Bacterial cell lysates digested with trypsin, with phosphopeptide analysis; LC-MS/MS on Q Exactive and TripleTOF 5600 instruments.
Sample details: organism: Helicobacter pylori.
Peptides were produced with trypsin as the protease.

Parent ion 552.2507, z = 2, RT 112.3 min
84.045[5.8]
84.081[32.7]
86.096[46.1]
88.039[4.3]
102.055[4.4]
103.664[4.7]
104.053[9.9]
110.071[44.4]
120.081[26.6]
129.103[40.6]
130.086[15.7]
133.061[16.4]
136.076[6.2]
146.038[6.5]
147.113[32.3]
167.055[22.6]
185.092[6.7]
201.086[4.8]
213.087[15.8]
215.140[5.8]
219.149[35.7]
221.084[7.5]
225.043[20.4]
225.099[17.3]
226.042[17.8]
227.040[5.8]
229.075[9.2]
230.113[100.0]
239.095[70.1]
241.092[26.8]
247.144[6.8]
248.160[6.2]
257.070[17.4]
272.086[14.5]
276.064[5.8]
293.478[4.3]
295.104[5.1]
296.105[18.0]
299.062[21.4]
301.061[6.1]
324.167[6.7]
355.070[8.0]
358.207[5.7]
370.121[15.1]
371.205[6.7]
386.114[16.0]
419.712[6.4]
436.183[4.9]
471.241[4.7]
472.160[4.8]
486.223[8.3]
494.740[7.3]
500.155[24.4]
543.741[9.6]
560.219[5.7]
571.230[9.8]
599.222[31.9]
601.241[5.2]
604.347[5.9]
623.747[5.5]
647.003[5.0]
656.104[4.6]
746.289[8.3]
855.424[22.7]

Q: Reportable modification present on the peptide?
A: Yes, namely carbamidomethylation on C2.

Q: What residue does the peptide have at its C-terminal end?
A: Asparagine [N].

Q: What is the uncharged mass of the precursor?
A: 1102.487 Da; that is (m/z − 1.00728) times 2.

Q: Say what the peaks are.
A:
m/z 84.081: K-NH3 immonium
m/z 88.039: a1
m/z 110.071: H immonium
m/z 120.081: F immonium
m/z 133.061: y1
m/z 213.087: y2-NH3
m/z 230.113: y2
m/z 276.064: b2
m/z 324.167: int(SHV)
m/z 358.207: y3
m/z 371.205: y6++
m/z 472.160: a4
m/z 486.223: b8++
m/z 494.740: y8++
m/z 500.155: b4
m/z 543.741: parent-NH3++
m/z 571.230: a5
m/z 599.222: b5
m/z 604.347: y5
m/z 746.289: b6

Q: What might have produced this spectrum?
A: DC[Carbamidomethyl]SHVFKPN (99%)